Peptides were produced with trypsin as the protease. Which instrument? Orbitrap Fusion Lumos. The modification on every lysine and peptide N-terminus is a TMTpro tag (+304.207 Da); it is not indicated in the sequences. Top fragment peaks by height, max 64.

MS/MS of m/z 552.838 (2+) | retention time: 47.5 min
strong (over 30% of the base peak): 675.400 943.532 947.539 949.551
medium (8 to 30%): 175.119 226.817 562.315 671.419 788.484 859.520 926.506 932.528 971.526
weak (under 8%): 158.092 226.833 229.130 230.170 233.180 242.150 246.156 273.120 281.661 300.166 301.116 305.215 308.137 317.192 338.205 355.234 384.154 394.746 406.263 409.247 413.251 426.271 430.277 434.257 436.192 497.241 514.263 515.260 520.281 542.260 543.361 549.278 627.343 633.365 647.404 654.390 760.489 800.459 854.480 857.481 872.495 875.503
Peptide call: EQLLAAR
Confidence: 65%
Alternative assignments: EQLIAAR, probability 35%
Observed mass: 1103.661 Da
What each peak is (top candidate):
ion	m/z
b3	675.400
y6	671.419
y1	175.119
b2	562.315
b4	788.484
b5	859.520
b1	434.257
y3-NH3	300.166
y3	317.192
a3	647.404
y1-NH3	158.092
y4	430.277
y2-NH3	229.130
y5	543.361
intact tag	305.215
a4	760.489
y2	246.156
internal-QLL	355.234
a1	406.263
y4-NH3	413.251
internal-QLLA	426.271
y6-NH3	654.390